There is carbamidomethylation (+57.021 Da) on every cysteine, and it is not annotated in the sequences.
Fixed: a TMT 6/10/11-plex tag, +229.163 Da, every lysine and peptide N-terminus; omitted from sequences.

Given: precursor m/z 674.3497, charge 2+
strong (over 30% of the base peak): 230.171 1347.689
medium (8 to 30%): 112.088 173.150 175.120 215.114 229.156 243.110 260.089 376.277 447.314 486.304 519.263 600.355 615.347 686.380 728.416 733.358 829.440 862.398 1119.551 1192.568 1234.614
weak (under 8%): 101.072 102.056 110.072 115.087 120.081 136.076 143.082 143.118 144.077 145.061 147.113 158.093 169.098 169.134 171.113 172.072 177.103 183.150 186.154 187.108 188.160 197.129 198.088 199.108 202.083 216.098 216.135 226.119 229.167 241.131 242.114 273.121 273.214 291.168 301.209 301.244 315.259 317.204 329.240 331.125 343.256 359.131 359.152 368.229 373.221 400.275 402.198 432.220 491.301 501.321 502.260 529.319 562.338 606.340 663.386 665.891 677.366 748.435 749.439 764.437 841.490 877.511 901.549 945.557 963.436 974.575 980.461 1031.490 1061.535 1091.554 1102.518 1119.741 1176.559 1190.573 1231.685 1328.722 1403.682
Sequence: SSDVDETRPI
Confidence: secure
Modifications: only the fixed ones
Chemical formula: C53[13C]4H95N14[15N]O22
Calculated monoisotopic mass: 1346.6881 Da
Precursor error: -2.4 ppm
Cleavages seen: 6 of 9
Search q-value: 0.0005
Protein: Rod shape-determining protein MreD (mreD, Q0KFF4)
Species: Cupriavidus necator
Order taken from the database: S2-D3, V4-D5, P9-I10
Peak labels: 230.17 (intact tag), 733.36 (b5), 229.16 (y2), 519.26 (b3), 1119.55 (b8), 486.30 (y4), 862.40 (b6), 829.44 (y7), 615.35 (y5), 112.09 (Imm-R-NH3), 1091.55 (a8), 102.06 (Imm-E), 317.20 (b1), 963.44 (b7), 1102.52 (b8-NH3), 368.23 (y3-NH3), 1031.49 (y9)

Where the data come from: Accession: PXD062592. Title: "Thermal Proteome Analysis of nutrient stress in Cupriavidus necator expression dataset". Sample species: Cupriavidus necator H16. The sample: strain: H16; material: cells. The digest was prepared with trypsin. The spectra were recorded on Q Exactive. Peaks come from MaxQuant's processed lists, in which most multiply charged fragments are given as 1+.